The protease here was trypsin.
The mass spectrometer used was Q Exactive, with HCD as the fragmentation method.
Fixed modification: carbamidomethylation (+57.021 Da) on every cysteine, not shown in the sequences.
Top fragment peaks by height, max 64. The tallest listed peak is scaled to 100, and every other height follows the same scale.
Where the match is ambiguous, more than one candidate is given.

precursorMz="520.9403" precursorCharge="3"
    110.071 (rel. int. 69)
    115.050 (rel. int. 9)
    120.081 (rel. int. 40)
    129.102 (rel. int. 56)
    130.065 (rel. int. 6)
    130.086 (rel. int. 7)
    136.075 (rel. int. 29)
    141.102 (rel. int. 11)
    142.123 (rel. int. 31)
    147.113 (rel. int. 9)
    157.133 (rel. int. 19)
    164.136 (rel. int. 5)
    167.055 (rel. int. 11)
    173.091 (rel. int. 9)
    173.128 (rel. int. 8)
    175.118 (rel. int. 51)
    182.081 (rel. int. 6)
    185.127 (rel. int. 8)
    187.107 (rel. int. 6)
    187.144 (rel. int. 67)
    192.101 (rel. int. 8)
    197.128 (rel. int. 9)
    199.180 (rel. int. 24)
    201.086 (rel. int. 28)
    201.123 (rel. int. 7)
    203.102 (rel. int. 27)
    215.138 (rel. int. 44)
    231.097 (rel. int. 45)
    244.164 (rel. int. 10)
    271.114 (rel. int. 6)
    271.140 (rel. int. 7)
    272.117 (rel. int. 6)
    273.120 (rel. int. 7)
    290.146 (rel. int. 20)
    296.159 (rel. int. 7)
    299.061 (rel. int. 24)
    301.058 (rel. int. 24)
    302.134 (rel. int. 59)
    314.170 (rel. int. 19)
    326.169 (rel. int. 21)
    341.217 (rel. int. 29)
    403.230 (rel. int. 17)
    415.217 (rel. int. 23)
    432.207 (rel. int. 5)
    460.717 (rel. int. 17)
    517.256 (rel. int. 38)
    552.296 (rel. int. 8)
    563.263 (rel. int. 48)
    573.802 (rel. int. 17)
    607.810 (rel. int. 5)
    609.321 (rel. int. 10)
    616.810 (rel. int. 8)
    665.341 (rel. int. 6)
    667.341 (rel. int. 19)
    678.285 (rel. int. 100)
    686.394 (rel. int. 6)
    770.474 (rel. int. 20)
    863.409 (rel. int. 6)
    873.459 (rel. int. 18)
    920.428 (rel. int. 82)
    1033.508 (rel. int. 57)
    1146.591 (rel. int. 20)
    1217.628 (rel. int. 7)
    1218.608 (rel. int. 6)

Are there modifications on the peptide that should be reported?
Yes. On the peptide: a diglycine remnant of ubiquitin on K7.

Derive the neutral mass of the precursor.
1559.799 Da; that is (m/z − 1.00728) times 3.

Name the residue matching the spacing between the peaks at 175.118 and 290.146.
The observed gap, 115.028, agrees with the residue mass of aspartate (D), 115.027.

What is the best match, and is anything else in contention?
ITEALLK[GG]DCIDR
Conf.: firm
Competing matches: none close

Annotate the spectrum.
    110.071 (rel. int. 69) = ?
    115.050 (rel. int. 9) = ?
    120.081 (rel. int. 40) = ?
    129.102 (rel. int. 56) = ?
    130.065 (rel. int. 6) = ?
    130.086 (rel. int. 7) = ?
    136.075 (rel. int. 29) = ?
    141.102 (rel. int. 11) = ?
    142.123 (rel. int. 31) = ?
    147.113 (rel. int. 9) = ?
    157.133 (rel. int. 19) = internal AL-28
    164.136 (rel. int. 5) = ?
    167.055 (rel. int. 11) = ?
    173.091 (rel. int. 9) = internal EA-28
    173.128 (rel. int. 8) = ?
    175.118 (rel. int. 51) = y1
    182.081 (rel. int. 6) = ?
    185.127 (rel. int. 8) = internal AL
    187.107 (rel. int. 6) = ?
    187.144 (rel. int. 67) = a2
    192.101 (rel. int. 8) = ?
    197.128 (rel. int. 9) = b2-18
    199.180 (rel. int. 24) = ?
    201.086 (rel. int. 28) = internal EA
    201.123 (rel. int. 7) = ?
    203.102 (rel. int. 27) = internal TE-28
    215.138 (rel. int. 44) = b2
    231.097 (rel. int. 45) = internal TE
    244.164 (rel. int. 10) = ?
    271.114 (rel. int. 6) = ?
    271.140 (rel. int. 7) = ?
    272.117 (rel. int. 6) = ?
    273.120 (rel. int. 7) = y2-17
    290.146 (rel. int. 20) = y2
    296.159 (rel. int. 7) = internal EAL-18
    299.061 (rel. int. 24) = ?
    301.058 (rel. int. 24) = ?
    302.134 (rel. int. 59) = internal TEA
    314.170 (rel. int. 19) = internal EAL
    326.169 (rel. int. 21) = b3-18
    341.217 (rel. int. 29) = ?
    403.230 (rel. int. 17) = y3
    415.217 (rel. int. 23) = b4
    432.207 (rel. int. 5) = ?
    460.717 (rel. int. 17) = y6(2+)
    517.256 (rel. int. 38) = y7(2+)
    552.296 (rel. int. 8) = ?
    563.263 (rel. int. 48) = y4
    573.802 (rel. int. 17) = y8(2+)
    607.810 (rel. int. 5) = ?
    609.321 (rel. int. 10) = y9(2+)
    616.810 (rel. int. 8) = ?
    665.341 (rel. int. 6) = ?
    667.341 (rel. int. 19) = ?
    678.285 (rel. int. 100) = y5
    686.394 (rel. int. 6) = ?
    770.474 (rel. int. 20) = ?
    863.409 (rel. int. 6) = ?
    873.459 (rel. int. 18) = ?
    920.428 (rel. int. 82) = y6
    1033.508 (rel. int. 57) = y7
    1146.591 (rel. int. 20) = y8
    1217.628 (rel. int. 7) = y9
    1218.608 (rel. int. 6) = ?

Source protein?
Transmembrane protein 131 (Tmem131, O70472), residues 992 to 1003.

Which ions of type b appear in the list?
b2 and b4.

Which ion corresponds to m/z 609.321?
The annotation at m/z 609.321 is y9(2+), which stands for the last 9 residues (ALLKDCIDR), charge 2+.

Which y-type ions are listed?
y1, y2, y3, y4, y5, y6, y7, y8 and y9.